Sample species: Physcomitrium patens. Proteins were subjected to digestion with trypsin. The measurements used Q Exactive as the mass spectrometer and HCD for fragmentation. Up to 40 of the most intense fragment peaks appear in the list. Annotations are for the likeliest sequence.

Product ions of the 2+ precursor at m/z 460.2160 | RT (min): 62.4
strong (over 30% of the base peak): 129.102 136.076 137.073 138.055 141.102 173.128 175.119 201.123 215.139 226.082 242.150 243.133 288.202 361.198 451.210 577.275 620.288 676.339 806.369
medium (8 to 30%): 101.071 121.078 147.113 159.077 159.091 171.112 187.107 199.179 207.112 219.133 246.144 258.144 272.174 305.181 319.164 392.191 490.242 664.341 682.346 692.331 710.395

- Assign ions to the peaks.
  175.119: y1, 361.198: y2, 490.242: y3, 577.275: y4, 676.339: y5, 226.082: b2-H2O, 101.071: a1, 451.210: precursor-H2O(2+), 159.091: imm. W

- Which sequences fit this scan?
  QDVSEWR
Certainty: secure, 99%

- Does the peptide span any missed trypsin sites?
  No.